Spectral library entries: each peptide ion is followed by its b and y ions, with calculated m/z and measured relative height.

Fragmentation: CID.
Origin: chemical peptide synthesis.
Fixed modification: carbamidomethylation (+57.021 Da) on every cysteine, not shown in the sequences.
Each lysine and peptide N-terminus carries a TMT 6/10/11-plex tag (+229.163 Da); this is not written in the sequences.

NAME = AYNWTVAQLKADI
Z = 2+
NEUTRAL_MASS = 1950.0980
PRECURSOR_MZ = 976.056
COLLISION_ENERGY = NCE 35
| m/z | intensité % | attribution |
| ----- | ----- | ----- |
| 301.207 | 2 | b1 |
| 464.271 | 4 | b2 |
| 543.840 | 2 | y8(2+) |
| 578.314 | 8 | b3 |
| 675.424 | 8 | y4 |
| 764.393 | 8 | b4 |
| 788.508 | 9 | y5 |
| 817.477 | 33 | b10(2+) |
| 852.995 | 10 | b11(2+) |
| 865.441 | 11 | b5 |
| 910.509 | 100 | b12(2+) |
| 916.567 | 6 | y6 |
| 964.509 | 4 | b6 |
| 987.604 | 10 | y7 |
| 1035.546 | 7 | b7 |
| 1086.672 | 8 | y8 |
| 1163.605 | 7 | b8 |
| 1187.720 | 12 | y9 |
| 1276.689 | 5 | b9 |
| 1373.799 | 6 | y10 |
| 1487.842 | 4 | y11 |
| 1650.905 | 3 | y12 |

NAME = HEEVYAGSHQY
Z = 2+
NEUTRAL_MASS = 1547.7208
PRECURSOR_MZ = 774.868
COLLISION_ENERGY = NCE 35
| m/z | intensité % | attribution |
| ----- | ----- | ----- |
| 310.140 | 2 | y2 |
| 367.229 | 3 | b1 |
| 444.227 | 1 | b5(2+) |
| 447.199 | 6 | y3 |
| 479.745 | 1 | b6(2+) |
| 496.272 | 4 | b2 |
| 508.256 | 2 | b7(2+) |
| 534.231 | 2 | y4 |
| 591.252 | 5 | y5 |
| 620.301 | 21 | b9(2+) |
| 625.314 | 7 | b3 |
| 662.289 | 7 | y6 |
| 684.331 | 100 | b10(2+) |
| 724.383 | 10 | b4 |
| 825.353 | 5 | y7 |
| 887.446 | 12 | b5 |
| 924.421 | 3 | y8 |
| 958.483 | 13 | b6 |
| 1015.505 | 8 | b7 |
| 1053.464 | 3 | y9 |
| 1102.537 | 15 | b8 |
| 1182.506 | 2 | y10 |
| 1239.596 | 9 | b9 |

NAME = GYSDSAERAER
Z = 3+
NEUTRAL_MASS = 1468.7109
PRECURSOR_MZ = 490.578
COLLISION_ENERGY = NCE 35
| m/z | intensité % | attribution |
| ----- | ----- | ----- |
| 175.119 | 5 | y1 |
| 266.154 | 6 | y4(2+) |
| 375.199 | 3 | y3 |
| 409.709 | 100 | y7(2+) |
| 450.255 | 2 | b2 |
| 537.287 | 2 | b3 |
| 548.267 | 3 | b8(2+) |
| 583.786 | 2 | b9(2+) |
| 648.307 | 21 | b10(2+) |
| 652.314 | 44 | b4 |
| 739.346 | 2 | b5 |
| 810.383 | 1 | b6 |
| 939.426 | 2 | b7 |

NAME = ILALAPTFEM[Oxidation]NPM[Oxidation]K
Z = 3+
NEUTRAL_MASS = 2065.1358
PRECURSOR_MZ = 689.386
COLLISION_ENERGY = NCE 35
| m/z | intensité % | attribution |
| ----- | ----- | ----- |
| 262.159 | 2 | y2(2+) |
| 310.686 | 44 | y3(2+) |
| 343.254 | 11 | b1 |
| 367.707 | 1 | y4(2+) |
| 376.276 | 29 | y1 |
| 441.225 | 12 | y5(2+) |
| 456.338 | 12 | b2 |
| 505.746 | 10 | y6(2+) |
| 523.311 | 15 | y2 |
| 527.375 | 5 | b3 |
| 579.280 | 9 | y7(2+) |
| 620.364 | 94 | y3 |
| 629.804 | 2 | y8(2+) |
| 640.460 | 27 | b4 |
| 678.331 | 47 | y9(2+) |
| 711.497 | 100 | b5 |
| 713.849 | 5 | y10(2+) |
| 734.407 | 23 | y4 |
| 805.910 | 6 | y12(2+) |
| 808.549 | 3 | b6 |
| 881.442 | 11 | y5 |
| 909.597 | 18 | b7 |
| 1010.485 | 5 | y6 |
| 1056.666 | 9 | b8 |
| 1157.553 | 1 | y7 |
| 1185.708 | 12 | b9 |
| 1332.744 | 6 | b10 |
| 1446.786 | 12 | b11 |

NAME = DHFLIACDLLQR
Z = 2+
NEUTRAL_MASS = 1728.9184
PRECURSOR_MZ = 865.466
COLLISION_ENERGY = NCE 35
| m/z | intensité % | attribution |
| ----- | ----- | ----- |
| 303.178 | 3 | y2 |
| 345.197 | 39 | b1 |
| 416.262 | 5 | y3 |
| 463.768 | 6 | b6(2+) |
| 482.256 | 29 | b2 |
| 529.346 | 100 | y4 |
| 543.784 | 3 | b7(2+) |
| 601.297 | 48 | b8(2+) |
| 629.324 | 47 | b3 |
| 644.373 | 8 | y5 |
| 657.839 | 9 | b9(2+) |
| 693.372 | 5 | y11(2+) |
| 714.381 | 14 | b10(2+) |
| 742.409 | 65 | b4 |
| 778.411 | 2 | b11(2+) |
| 804.403 | 18 | y6 |
| 855.493 | 30 | b5 |
| 875.440 | 47 | y7 |
| 926.530 | 21 | b6 |
| 988.524 | 50 | y8 |
| 1086.560 | 5 | b7 |
| 1101.609 | 56 | y9 |
| 1201.587 | 73 | b8 |
| 1248.677 | 36 | y10 |
| 1314.671 | 8 | b9 |
| 1385.736 | 61 | y11 |
| 1427.755 | 8 | b10 |
| 1555.814 | 11 | b11 |

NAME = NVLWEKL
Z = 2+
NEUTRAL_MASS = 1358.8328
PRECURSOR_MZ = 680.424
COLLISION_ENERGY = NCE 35
| m/z | intensité % | attribution |
| ----- | ----- | ----- |
| 344.213 | 33 | b1 |
| 443.282 | 38 | b2 |
| 459.287 | 1 | y5(2+) |
| 489.360 | 39 | y2 |
| 508.821 | 7 | y6(2+) |
| 556.366 | 43 | b3 |
| 614.876 | 100 | b6(2+) |
| 618.402 | 28 | y3 |
| 742.445 | 17 | b4 |
| 804.482 | 51 | y4 |
| 871.488 | 32 | b5 |
| 917.566 | 50 | y5 |
| 1016.634 | 20 | y6 |

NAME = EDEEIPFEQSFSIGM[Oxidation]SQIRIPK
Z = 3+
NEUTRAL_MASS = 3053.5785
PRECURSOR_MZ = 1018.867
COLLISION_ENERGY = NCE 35
| m/z | intensité % | attribution |
| ----- | ----- | ----- |
| 376.276 | 21 | y1 |
| 473.328 | 29 | y2 |
| 474.240 | 50 | b2 |
| 586.413 | 14 | y3 |
| 603.282 | 14 | b3 |
| 732.325 | 50 | b4 |
| 737.934 | 7 | y11(2+) |
| 742.514 | 7 | y4 |
| 845.409 | 100 | b5 |
| 855.598 | 21 | y5 |
| 942.462 | 7 | b6 |
| 983.656 | 43 | y6 |
| 1105.596 | 79 | y17(2+) |
| 1162.138 | 14 | y18(2+) |
| 1217.724 | 7 | y8 |
| 1218.573 | 14 | b8 |
| 1226.659 | 7 | y19(2+) |
| 1235.094 | 21 | b19(2+) |
| 1274.745 | 7 | y9 |
| 1291.180 | 43 | y20(2+) |
| 1340.162 | 14 | b21(2+) |
| 1348.694 | 21 | y21(2+) |

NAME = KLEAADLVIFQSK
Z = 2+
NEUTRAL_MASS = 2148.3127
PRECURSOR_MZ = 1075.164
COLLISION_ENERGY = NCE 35
| m/z | intensité % | attribution |
| ----- | ----- | ----- |
| 376.276 | 29 | y1 |
| 463.308 | 23 | y2 |
| 543.832 | 23 | b6(2+) |
| 587.428 | 39 | b1 |
| 591.366 | 21 | y3 |
| 600.374 | 18 | b7(2+) |
| 649.908 | 23 | b8(2+) |
| 700.512 | 17 | b2 |
| 706.450 | 19 | b9(2+) |
| 738.435 | 66 | y4 |
| 779.984 | 3 | b10(2+) |
| 829.555 | 47 | b3 |
| 844.013 | 5 | b11(2+) |
| 851.519 | 43 | y5 |
| 887.529 | 5 | b12(2+) |
| 900.592 | 25 | b4 |
| 950.587 | 18 | y6 |
| 971.629 | 23 | b5 |
| 1063.671 | 50 | y7 |
| 1086.656 | 100 | b6 |
| 1178.698 | 18 | y8 |
| 1199.740 | 32 | b7 |
| 1249.735 | 17 | y9 |
| 1298.808 | 60 | b8 |
| 1320.772 | 29 | y10 |
| 1411.892 | 43 | b9 |
| 1449.815 | 16 | y11 |
| 1558.961 | 18 | b10 |
| 1562.899 | 28 | y12 |
| 1687.019 | 15 | b11 |
| 1774.052 | 6 | b12 |

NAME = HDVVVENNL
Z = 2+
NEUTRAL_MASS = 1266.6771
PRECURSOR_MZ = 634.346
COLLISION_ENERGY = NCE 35
| m/z | intensité % | attribution |
| ----- | ----- | ----- |
| 246.145 | 2 | y2 |
| 340.700 | 2 | b4(2+) |
| 360.188 | 4 | y3 |
| 367.229 | 1 | b1 |
| 390.234 | 2 | b5(2+) |
| 454.756 | 8 | b6(2+) |
| 482.256 | 2 | b2 |
| 489.230 | 7 | y4 |
| 511.777 | 10 | b7(2+) |
| 568.799 | 100 | b8(2+) |
| 581.324 | 7 | b3 |
| 588.299 | 8 | y5 |
| 680.393 | 17 | b4 |
| 687.367 | 3 | y6 |
| 779.461 | 25 | b5 |
| 786.436 | 1 | y7 |
| 908.504 | 11 | b6 |
| 1022.547 | 6 | b7 |

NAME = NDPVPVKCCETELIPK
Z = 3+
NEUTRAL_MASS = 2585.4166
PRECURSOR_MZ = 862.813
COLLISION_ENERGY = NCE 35
| m/z | intensité % | attribution |
| ----- | ----- | ----- |
| 344.213 | 5 | b1 |
| 376.276 | 8 | y1 |
| 459.240 | 53 | b2 |
| 473.328 | 56 | y2 |
| 529.818 | 1 | y7(2+) |
| 556.293 | 2 | b3 |
| 586.413 | 7 | y3 |
| 604.874 | 5 | b7(2+) |
| 655.361 | 12 | b4 |
| 684.889 | 2 | b8(2+) |
| 699.497 | 6 | y4 |
| 764.904 | 1 | b9(2+) |
| 828.539 | 33 | y5 |
| 829.426 | 16 | b10(2+) |
| 851.482 | 5 | b6 |
| 868.478 | 2 | y10(2+) |
| 879.950 | 2 | b11(2+) |
| 918.012 | 1 | y11(2+) |
| 929.587 | 5 | y6 |
| 944.471 | 19 | b12(2+) |
| 966.539 | 33 | y12(2+) |
| 1001.013 | 33 | b13(2+) |
| 1016.073 | 1 | y13(2+) |
| 1057.555 | 46 | b14(2+) |
| 1058.630 | 15 | y7 |
| 1064.599 | 100 | y14(2+) |
| 1122.113 | 4 | y15(2+) |
| 1208.740 | 2 | b7 |
| 1218.660 | 2 | y8 |
| 1378.691 | 2 | y9 |
| 1657.844 | 4 | b10 |

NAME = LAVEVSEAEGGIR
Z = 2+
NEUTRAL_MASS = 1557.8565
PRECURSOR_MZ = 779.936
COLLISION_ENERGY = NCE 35
| m/z | intensité % | attribution |
| ----- | ----- | ----- |
| 288.203 | 1 | y2 |
| 343.254 | 52 | b1 |
| 345.224 | 2 | y3 |
| 402.246 | 60 | y4 |
| 414.291 | 67 | b2 |
| 513.360 | 50 | b3 |
| 531.289 | 6 | y5 |
| 602.326 | 60 | y6 |
| 642.402 | 87 | b4 |
| 731.368 | 12 | y7 |
| 741.471 | 57 | b5 |
| 818.400 | 49 | y8 |
| 828.503 | 21 | b6 |
| 917.469 | 72 | y9 |
| 957.545 | 42 | b7 |
| 1028.583 | 38 | b8 |
| 1046.511 | 78 | y10 |
| 1145.580 | 62 | y11 |
| 1157.625 | 50 | b9 |
| 1214.647 | 8 | b10 |
| 1216.617 | 100 | y12 |
| 1271.668 | 18 | b11 |
| 1384.752 | 11 | b12 |

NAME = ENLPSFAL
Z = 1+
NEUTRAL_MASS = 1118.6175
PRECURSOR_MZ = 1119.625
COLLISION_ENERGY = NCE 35
| m/z | intensité % | attribution |
| ----- | ----- | ----- |
| 359.213 | 8 | b1 |
| 473.256 | 40 | b2 |
| 534.292 | 7 | y5 |
| 586.340 | 92 | b3 |
| 647.376 | 2 | y6 |
| 683.393 | 7 | b4 |
| 761.419 | 2 | y7 |
| 770.425 | 17 | b5 |
| 917.493 | 67 | b6 |
| 988.530 | 100 | b7 |